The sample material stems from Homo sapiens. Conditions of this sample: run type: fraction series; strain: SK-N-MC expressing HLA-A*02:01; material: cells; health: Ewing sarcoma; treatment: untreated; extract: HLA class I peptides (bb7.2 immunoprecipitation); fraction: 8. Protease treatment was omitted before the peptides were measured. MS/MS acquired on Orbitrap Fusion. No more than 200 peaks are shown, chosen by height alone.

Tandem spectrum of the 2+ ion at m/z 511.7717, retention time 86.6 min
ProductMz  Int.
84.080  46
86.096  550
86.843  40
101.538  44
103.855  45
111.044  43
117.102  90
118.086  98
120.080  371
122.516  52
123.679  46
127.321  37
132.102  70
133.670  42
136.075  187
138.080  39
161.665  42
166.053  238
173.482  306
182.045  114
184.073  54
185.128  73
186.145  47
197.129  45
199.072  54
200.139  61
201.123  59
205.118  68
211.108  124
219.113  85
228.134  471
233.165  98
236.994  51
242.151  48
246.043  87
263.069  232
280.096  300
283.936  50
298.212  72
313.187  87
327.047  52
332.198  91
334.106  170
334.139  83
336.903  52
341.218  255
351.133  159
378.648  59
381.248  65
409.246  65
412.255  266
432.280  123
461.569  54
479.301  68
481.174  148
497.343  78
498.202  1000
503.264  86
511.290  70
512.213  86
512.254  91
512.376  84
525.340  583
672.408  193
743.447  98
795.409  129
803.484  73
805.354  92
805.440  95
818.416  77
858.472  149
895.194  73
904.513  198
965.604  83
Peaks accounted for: 166.05 (y1+ +M(ox)), 280.10 (y2+ +N), 351.13 (y3+ +A), 498.20 (y4+ +F), 795.41 (y7+ +LAI), 228.13 (b2+ +VQ), 341.22 (b3+ +L), 412.26 (b4+ +A), 525.34 (b5+ +I), 672.41 (b6+ +F), 743.45 (b7+ +A), 263.07 (y2-NH3+), 334.11 (y3-NH3+), 481.17 (y4-NH3+), 211.11 (b2-NH3+), 200.14 (a2+), 497.34 (a5+), 185.13 (internal LA), 219.11 (internal FA), 242.15 (internal QL), 298.21 (internal LAI), 313.19 (internal QLA), 332.20 (internal AIF), 86.10 (imm(L/I)), 120.08 (imm(F))
Plausible peptides: {"VQLAIFANM(ox)": "99%"}
Modifications: oxidation on M9
Chemical formula: C46H75N11O13S
Precursor mass error: +2.1 ppm
Bonds covered: 7 of 8
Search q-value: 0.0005
Protein match: Dolichyl-diphosphooligosaccharide--protein glycosyltransferase subunit 4 (OST4, P0C6T2)
Position in protein: 5-13
Organism: Homo sapiens
Observed mass: 1021.529 Da
Residues the ladder does not order: V1-Q2